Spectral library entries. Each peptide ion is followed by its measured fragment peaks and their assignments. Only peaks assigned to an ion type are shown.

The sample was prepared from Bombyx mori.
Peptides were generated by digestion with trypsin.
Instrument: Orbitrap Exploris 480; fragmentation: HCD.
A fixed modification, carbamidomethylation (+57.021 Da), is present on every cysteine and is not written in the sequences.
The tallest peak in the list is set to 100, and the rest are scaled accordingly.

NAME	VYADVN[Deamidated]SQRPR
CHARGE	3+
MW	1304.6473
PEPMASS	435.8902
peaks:
136.076=100 immonium Y
158.093=11 y1-NH3
175.120=45 y1
235.144=20 a2
245.131=12 b2-H2O
263.140=12 b2
272.170=9 y2
322.186=41 y5++
379.700=24 y6++
429.233=36 y7++
522.267=30 y9++
603.798=16 y10++
ID confidence: almost certain

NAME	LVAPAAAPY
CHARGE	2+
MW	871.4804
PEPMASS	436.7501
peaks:
136.076=15 immonium Y
185.165=36 a2
213.160=23 b2
279.135=100 y2
284.198=6 b3
350.173=5 y3
523.326=8 b6
ID confidence: highly likely

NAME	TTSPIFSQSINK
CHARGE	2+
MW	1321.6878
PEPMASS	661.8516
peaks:
147.113=42 y1
185.093=90 b2-H2O
203.103=22 b2
244.131=11 y2-NH3
261.157=45 y2
272.125=31 b3-H2O
280.166=17 internal SPI-H2O
298.176=13 internal SPI
461.274=17 y4
517.290=32 y9++
551.799=9 y10-H2O++
589.327=11 y5
676.364=47 y6
805.422=8 y7-H2O
823.433=100 y7
936.522=26 y8
1033.574=53 y9
1120.605=26 y10
ID confidence: almost certain